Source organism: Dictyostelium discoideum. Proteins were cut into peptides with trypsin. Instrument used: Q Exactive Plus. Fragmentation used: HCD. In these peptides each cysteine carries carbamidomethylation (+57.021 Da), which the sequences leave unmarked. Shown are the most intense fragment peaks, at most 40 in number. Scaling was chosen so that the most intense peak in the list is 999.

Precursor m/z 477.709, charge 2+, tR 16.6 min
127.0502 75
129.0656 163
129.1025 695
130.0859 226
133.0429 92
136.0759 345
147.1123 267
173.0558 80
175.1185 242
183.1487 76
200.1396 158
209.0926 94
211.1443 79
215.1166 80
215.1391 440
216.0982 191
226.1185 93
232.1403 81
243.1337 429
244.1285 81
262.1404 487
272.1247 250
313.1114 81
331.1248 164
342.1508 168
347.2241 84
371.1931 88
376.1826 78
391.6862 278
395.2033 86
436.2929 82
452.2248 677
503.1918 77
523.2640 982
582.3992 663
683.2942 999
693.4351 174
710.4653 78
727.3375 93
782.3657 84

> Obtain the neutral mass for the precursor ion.
953.403 Da, the result of (m/z minus 1.00728) times 2.

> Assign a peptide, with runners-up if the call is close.
GDVCAGYGR
Confidence in the match: firm
Alternatives: nothing close

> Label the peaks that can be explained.
y6 683.2942, y5 523.2640, y4 452.2248, imm. Y 136.0759, y7^2 391.6862, b3 272.1247, y1 175.1185, y6^2 342.1508, internal-AG 129.0656, imm. C(cam) 133.0429, y3 395.2033, y7 782.3657, a3 244.1285, y2 232.1403, y2-NH3 215.1166, b2 173.0558, b5 503.1918

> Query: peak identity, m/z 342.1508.
For m/z 342.1508, the assignment is y6^2: the last 6 residues (CAGYGR), charge 2+.

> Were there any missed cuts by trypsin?
No site was missed.